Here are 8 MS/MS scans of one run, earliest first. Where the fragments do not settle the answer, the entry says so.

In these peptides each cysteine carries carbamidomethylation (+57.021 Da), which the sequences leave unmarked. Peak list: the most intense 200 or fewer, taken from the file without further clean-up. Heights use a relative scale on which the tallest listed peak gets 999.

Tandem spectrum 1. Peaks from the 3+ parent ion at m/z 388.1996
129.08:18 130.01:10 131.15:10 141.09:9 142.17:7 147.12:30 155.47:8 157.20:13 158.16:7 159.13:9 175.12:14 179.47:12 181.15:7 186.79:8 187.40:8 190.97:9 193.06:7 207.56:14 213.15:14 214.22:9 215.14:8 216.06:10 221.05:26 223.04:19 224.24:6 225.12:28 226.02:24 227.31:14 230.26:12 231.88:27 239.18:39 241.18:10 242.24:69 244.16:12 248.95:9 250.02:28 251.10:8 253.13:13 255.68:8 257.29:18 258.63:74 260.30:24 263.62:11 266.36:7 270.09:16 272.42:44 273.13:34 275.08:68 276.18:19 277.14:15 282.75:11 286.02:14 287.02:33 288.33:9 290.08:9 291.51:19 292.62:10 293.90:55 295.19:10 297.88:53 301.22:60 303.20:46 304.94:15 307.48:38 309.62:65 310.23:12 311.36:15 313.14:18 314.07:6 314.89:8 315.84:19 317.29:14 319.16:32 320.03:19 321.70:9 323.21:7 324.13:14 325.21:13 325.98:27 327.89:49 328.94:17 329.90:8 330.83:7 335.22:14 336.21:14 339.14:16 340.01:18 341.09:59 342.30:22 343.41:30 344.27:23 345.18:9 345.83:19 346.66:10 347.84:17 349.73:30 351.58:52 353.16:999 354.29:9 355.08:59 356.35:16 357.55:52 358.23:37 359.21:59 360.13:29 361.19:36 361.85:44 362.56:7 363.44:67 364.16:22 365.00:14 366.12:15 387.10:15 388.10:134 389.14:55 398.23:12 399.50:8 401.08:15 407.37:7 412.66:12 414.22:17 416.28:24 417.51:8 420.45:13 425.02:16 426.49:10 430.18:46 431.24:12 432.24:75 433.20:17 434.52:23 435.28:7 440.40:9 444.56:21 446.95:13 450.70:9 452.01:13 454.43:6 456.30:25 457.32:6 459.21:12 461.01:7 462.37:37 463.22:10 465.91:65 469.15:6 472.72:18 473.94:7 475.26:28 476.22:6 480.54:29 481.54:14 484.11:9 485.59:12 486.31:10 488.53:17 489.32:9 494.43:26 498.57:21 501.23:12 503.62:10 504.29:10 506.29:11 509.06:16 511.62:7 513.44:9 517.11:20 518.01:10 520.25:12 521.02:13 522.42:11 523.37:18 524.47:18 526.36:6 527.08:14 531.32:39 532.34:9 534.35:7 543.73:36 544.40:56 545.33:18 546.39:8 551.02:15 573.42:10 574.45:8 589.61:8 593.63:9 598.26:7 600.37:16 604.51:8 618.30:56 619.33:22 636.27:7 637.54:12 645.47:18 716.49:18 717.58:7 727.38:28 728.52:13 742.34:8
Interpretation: DSRVSSATPSR
Conf.: very low
Also possible: -
Precursor neutral mass: 1161.577 Da
Fragment assignments: 353.16 y7 2+, 618.30 y6, 531.32 y5, 619.33 y6 isotope, 532.34 y5 isotope

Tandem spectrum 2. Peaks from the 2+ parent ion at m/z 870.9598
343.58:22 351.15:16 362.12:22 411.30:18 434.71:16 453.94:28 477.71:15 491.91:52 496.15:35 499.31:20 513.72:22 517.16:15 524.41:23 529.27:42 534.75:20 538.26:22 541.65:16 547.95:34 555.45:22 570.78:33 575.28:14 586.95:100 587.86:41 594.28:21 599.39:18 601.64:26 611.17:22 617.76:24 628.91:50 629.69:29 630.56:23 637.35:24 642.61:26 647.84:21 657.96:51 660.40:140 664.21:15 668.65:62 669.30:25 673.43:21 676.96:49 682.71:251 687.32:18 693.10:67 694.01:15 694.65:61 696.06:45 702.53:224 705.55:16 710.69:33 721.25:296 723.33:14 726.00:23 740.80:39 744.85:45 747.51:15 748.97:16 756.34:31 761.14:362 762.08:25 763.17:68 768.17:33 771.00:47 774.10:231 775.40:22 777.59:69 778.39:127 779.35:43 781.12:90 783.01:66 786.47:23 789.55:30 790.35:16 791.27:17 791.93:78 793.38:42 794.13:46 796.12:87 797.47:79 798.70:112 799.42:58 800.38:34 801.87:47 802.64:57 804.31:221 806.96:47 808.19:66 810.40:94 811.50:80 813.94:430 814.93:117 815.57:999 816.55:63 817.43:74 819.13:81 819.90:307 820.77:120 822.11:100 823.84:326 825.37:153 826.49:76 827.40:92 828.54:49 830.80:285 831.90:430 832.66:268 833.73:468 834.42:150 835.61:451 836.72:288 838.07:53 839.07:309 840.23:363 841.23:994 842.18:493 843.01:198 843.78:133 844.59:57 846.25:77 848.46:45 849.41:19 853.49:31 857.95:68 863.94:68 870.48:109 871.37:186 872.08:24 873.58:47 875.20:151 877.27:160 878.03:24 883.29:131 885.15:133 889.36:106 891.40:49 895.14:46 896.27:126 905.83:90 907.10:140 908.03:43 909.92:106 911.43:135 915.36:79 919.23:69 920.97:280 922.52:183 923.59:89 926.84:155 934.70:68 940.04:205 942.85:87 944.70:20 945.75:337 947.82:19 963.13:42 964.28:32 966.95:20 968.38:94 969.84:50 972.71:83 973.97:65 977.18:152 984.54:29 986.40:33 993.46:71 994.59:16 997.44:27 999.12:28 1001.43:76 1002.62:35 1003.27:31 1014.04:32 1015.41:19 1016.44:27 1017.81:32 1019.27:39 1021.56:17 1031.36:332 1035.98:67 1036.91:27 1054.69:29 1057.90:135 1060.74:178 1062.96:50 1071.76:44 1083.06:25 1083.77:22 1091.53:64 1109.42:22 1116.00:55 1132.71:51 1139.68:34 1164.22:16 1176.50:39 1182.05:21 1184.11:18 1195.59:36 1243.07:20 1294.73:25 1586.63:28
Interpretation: no peptide assigned
Precursor neutral mass: 1739.905 Da

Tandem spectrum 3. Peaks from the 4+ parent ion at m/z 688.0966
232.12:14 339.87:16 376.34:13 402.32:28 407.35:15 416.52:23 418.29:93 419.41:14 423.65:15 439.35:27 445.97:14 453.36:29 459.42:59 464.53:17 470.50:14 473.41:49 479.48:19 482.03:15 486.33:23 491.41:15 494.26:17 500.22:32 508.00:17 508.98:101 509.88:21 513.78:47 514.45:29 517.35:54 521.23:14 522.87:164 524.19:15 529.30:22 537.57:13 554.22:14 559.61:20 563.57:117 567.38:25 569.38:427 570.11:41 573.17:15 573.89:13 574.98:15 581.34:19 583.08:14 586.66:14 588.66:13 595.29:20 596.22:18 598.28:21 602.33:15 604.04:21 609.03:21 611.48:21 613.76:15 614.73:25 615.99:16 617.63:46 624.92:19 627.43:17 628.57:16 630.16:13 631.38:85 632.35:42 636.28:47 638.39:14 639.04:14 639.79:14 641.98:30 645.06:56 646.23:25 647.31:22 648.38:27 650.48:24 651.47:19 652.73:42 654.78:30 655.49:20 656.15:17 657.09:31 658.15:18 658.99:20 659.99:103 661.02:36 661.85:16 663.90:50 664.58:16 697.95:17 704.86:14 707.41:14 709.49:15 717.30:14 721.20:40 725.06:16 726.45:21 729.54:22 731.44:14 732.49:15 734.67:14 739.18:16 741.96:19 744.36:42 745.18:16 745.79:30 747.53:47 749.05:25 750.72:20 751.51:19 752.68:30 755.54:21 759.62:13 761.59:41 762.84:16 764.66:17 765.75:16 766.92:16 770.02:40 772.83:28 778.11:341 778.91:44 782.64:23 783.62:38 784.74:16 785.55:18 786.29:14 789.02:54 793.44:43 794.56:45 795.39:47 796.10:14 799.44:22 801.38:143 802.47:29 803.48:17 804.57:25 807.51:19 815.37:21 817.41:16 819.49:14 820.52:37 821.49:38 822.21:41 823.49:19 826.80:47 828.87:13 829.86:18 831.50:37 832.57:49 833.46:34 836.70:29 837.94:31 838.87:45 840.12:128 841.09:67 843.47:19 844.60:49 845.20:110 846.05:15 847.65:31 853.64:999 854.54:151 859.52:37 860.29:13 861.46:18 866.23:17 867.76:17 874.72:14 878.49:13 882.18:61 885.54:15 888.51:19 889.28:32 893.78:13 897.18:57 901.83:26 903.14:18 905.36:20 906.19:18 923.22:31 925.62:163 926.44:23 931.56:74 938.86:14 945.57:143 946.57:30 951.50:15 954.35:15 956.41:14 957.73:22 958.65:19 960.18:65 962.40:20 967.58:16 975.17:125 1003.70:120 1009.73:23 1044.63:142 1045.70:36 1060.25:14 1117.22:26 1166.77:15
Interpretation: no reliable match
Precursor neutral mass: 2748.357 Da

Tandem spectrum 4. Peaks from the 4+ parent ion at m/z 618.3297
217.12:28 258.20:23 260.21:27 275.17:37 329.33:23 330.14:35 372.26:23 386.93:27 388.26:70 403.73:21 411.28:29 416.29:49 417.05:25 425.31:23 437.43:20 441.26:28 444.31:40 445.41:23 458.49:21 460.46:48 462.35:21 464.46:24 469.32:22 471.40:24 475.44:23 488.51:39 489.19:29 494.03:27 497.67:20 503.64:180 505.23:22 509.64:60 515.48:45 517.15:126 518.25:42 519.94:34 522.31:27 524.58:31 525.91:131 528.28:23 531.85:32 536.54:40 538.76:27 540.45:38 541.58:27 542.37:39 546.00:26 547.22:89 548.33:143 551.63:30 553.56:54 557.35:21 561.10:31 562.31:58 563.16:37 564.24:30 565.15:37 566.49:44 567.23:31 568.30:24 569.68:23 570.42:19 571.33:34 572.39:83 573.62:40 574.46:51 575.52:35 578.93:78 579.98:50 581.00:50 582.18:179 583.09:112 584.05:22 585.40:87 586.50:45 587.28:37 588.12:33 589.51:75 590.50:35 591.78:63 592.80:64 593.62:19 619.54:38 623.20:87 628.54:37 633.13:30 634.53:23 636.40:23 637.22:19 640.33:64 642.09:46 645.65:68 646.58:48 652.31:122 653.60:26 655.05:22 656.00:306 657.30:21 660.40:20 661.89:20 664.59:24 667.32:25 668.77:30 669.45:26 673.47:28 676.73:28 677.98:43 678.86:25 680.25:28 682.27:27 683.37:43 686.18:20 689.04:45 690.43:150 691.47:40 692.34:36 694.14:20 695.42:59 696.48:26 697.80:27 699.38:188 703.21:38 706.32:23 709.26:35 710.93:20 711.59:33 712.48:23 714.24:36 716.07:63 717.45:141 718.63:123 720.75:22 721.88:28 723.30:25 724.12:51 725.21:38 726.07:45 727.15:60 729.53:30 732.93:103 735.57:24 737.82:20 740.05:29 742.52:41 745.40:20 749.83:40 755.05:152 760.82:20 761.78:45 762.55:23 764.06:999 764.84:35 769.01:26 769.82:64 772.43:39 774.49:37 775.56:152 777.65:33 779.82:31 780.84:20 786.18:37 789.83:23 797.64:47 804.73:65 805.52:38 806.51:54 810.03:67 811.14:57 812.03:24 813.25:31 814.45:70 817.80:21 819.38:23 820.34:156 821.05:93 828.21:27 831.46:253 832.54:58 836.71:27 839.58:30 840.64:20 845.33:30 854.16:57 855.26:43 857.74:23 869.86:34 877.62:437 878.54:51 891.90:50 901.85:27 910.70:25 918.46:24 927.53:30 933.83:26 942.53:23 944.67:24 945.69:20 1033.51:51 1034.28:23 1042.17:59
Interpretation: KGESLHPVSDLFSELNISEIQK
Conf.: very high
Also possible: -
PTMs: none | Precursor neutral mass: 2469.290 Da
Fragment assignments: 764.06 b14 2+, 877.62 b16 2+, 656.00 b12 2+, 831.46 y7, 699.38 b13 2+ or y6-H2O, 582.18 b11 2+, 820.34 b15 2+, 755.05 b14-H2O 2+, 775.56 b21 3+ or y21-H2O 3+, 690.43 b13-H2O 2+ or y18 3+, 717.45 y6, 525.91 b10 2+, 517.15 y4, 652.31 b6, 732.93 b20 3+, 585.40 b16 3+, 623.20 b17 3+, 388.26 y3, 832.54 y7 isotope, 518.25 y4 isotope, 275.17 y2

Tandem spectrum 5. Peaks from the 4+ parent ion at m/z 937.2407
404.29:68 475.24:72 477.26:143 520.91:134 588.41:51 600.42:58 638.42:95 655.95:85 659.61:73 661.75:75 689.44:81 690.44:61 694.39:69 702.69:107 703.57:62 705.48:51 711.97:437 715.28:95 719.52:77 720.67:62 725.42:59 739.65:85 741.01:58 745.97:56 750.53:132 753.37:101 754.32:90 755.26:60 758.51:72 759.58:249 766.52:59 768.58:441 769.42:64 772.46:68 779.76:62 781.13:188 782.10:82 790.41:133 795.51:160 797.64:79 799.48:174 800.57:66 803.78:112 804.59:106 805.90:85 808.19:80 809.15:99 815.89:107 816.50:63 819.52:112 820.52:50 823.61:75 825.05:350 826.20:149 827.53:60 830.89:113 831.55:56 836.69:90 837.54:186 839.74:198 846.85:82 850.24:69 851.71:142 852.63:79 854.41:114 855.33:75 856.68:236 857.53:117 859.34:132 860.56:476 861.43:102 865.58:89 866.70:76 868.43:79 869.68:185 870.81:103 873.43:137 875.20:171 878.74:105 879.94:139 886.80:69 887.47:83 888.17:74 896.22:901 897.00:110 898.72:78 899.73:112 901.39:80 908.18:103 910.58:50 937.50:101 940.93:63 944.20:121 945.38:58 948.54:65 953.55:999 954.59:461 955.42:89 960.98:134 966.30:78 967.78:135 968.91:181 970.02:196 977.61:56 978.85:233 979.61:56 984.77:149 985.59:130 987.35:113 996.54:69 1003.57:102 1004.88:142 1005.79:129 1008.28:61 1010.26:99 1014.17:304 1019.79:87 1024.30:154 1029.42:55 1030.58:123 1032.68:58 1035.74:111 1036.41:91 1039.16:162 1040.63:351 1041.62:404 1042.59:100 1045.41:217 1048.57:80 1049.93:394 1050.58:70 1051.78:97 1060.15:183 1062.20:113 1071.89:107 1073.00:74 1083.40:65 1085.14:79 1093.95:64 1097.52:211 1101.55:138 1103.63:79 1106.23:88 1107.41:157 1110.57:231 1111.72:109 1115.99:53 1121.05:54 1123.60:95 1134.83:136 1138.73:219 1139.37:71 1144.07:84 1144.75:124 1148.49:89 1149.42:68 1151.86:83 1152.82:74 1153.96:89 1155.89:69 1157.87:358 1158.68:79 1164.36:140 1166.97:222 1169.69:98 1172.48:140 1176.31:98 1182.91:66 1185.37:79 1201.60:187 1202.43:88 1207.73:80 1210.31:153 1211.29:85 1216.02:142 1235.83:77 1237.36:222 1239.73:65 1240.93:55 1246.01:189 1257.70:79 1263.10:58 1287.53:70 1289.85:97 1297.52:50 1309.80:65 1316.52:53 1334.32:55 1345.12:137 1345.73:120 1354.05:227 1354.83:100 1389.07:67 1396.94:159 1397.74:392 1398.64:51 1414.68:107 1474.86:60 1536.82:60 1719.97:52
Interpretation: TVYQM[Oxidation]ALNKLDEILAAAQQTISASESPGPGGLASLGK
Conf.: very high
Also possible: -
PTMs: oxidation on M5 | Precursor neutral mass: 3744.934 Da
Fragment assignments: 953.55 y11, 896.22 b16 2+, 860.56 b15 2+, 954.59 y11 isotope, 768.58 b13 2+, 711.97 b12 2+, 1049.93 y23 2+, 1157.87 b21-H2O 2+, 1040.63 y12, 825.05 b14 2+, 1014.17 y22 2+, 856.68 y10, 978.85 y21 2+, 1354.05 b25 2+, 1166.97 b21 2+, 1246.01 b23 2+, 799.48 y9, 1210.31 b22 2+, 857.53 y10 isotope, 1414.68 y16, 1169.69 y13, 1106.23 y24 2+, 1048.57 b9-NH3, 404.29 y4, 800.57 y9 isotope, 1719.97 b15, 588.41 y6

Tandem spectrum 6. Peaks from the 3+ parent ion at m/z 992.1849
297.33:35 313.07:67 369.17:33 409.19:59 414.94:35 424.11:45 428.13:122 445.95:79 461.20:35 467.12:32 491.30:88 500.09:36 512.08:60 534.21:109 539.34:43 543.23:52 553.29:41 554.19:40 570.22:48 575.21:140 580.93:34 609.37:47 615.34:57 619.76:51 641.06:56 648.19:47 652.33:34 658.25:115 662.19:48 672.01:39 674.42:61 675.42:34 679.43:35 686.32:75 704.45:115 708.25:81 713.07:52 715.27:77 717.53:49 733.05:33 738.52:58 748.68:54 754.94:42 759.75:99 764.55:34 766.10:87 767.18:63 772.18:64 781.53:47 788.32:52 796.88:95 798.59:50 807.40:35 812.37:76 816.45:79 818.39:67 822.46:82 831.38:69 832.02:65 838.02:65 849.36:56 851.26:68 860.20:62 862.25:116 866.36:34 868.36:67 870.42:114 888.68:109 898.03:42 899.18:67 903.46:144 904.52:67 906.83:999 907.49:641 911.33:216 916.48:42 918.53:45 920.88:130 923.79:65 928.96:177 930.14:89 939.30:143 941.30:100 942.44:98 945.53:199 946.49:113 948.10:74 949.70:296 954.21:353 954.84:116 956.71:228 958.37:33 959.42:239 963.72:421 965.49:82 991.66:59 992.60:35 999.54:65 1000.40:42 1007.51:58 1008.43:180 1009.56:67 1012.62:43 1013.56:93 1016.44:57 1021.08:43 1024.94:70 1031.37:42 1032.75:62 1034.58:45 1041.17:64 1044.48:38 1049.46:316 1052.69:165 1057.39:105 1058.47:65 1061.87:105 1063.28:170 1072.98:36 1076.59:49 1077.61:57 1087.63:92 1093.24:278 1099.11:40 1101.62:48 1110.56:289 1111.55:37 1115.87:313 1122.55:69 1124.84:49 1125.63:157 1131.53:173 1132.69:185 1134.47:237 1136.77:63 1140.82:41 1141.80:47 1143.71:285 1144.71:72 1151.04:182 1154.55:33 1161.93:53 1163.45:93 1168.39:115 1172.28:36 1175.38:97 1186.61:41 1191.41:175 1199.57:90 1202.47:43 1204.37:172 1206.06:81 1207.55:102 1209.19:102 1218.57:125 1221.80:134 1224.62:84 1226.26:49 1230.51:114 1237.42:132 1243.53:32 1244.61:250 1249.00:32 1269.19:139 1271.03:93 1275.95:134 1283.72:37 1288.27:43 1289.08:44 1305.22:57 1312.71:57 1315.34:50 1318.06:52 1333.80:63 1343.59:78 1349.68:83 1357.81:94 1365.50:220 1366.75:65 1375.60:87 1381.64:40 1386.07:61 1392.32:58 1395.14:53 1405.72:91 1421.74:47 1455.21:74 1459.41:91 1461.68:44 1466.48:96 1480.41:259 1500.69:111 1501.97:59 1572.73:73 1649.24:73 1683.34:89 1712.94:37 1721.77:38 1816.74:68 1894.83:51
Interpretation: none found
Precursor neutral mass: 2973.533 Da

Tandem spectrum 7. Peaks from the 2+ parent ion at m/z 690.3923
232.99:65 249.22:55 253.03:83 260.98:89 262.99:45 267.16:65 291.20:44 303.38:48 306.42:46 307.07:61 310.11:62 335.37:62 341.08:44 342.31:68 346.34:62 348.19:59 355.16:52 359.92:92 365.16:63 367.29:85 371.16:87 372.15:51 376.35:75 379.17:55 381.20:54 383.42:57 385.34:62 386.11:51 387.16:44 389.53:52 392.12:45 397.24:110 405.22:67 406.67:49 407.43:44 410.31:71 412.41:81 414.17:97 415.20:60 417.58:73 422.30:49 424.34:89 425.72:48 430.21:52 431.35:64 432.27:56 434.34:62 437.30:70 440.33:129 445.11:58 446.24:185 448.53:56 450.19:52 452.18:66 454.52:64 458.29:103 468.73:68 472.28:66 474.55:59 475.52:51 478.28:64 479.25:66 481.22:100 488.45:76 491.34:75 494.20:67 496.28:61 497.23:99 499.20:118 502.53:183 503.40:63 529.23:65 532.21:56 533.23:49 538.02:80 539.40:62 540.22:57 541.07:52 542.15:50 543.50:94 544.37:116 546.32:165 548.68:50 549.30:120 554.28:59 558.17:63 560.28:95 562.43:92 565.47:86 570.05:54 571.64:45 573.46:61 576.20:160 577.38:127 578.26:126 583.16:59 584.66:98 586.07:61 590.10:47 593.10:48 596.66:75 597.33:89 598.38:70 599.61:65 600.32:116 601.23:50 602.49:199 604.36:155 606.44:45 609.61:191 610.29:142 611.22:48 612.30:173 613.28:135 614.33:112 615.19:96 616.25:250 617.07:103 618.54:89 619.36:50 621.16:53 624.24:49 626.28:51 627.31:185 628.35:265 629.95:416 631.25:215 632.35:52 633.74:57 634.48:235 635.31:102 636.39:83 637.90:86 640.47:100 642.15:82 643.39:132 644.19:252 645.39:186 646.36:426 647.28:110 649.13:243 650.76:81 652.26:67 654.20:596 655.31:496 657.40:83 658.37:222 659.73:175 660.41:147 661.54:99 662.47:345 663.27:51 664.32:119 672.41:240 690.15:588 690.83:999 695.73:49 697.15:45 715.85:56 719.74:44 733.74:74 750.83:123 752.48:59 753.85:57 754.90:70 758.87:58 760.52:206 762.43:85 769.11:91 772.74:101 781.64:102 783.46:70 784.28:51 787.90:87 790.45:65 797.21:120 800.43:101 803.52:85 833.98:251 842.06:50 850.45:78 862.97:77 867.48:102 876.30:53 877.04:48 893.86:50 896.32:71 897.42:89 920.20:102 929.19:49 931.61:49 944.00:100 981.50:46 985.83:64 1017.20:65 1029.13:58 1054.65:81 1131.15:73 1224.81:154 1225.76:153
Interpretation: unassigned
Precursor neutral mass: 1378.770 Da

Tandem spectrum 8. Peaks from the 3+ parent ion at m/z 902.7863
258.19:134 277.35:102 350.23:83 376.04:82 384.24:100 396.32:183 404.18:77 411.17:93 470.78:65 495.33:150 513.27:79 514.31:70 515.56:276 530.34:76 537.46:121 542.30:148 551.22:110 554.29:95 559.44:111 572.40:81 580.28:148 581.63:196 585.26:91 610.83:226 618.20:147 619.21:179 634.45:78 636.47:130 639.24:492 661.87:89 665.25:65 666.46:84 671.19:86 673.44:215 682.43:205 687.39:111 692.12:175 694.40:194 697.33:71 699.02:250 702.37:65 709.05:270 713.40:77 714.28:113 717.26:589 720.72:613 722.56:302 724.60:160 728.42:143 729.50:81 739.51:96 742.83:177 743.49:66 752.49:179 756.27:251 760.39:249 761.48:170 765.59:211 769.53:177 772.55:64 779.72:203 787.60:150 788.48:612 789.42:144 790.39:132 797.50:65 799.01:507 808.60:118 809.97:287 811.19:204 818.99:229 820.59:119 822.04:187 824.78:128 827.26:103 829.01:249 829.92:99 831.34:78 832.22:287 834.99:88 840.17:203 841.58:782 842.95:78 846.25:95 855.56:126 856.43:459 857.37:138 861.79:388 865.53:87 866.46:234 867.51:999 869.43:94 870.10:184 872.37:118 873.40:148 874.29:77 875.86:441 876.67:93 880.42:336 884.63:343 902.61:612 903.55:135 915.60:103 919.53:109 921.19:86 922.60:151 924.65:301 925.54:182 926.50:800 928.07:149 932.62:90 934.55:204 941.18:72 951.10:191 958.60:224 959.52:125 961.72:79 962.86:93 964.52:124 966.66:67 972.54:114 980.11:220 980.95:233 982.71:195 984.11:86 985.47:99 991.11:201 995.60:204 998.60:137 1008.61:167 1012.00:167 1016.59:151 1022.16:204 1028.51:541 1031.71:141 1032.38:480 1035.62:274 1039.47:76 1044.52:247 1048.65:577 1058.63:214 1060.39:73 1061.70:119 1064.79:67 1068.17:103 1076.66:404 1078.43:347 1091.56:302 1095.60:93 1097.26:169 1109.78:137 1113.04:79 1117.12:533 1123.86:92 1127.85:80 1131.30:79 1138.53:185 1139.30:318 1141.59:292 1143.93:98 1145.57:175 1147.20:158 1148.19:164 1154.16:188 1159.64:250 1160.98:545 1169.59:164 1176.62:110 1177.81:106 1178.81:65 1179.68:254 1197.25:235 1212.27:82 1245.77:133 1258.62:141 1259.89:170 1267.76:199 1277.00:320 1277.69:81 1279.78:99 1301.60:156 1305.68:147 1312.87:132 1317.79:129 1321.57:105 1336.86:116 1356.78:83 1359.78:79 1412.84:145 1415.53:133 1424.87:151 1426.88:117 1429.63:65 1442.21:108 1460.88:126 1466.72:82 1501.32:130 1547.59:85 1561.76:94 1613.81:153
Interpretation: no reliable match
Precursor neutral mass: 2705.337 Da

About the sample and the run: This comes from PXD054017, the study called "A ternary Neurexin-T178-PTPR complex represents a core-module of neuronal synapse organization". The study's record names Mus musculus and Rattus norvegicus. Experimental condition: material: brain membrane fraction; treatment: affinity purification with anti-CAC1E; method: Orbitrap Elite, CID top10. Enzyme: trypsin. Fragmentation technique: CID. Low-resolution MS/MS; allow 0.5 m/z on fragment masses.